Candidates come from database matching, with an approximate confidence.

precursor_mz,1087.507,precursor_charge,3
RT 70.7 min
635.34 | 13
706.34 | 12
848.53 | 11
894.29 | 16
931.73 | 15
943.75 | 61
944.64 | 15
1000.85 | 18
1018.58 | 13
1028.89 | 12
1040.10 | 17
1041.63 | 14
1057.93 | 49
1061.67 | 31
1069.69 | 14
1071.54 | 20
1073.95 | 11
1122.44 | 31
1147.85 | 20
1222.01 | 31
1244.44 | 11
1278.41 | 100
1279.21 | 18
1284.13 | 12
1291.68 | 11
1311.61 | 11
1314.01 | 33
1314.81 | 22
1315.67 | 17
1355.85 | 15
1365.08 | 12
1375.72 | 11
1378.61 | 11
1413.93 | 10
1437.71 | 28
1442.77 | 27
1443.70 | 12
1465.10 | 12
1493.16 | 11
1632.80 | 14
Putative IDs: {"AMLAPEKKEDDGEDVASVDIEQAIAEQTEE": 0.90}
Modifications: none | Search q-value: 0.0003 | Taxon: Butyrivibrio fibrisolvens
Ion assignments: b24++ (1278.41) | b18++ (943.75) | b20++ (1057.93) | b25++ (1314.01) | b23++ (1222.01) | b21++ (1122.44) | y26++ (1437.71) | b19++ (1000.85) | b17++ (894.29) | y15 (1632.80) | y9 (1018.58) | y5 (635.34) | y6 (706.34) | b26++ (1378.61) | y12 (1375.72) | b28++ (1493.16)

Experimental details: Digestion enzyme: trypsin. Precursors were fragmented using CID. Fragments were measured at unit resolution, so match them within 0.5 m/z.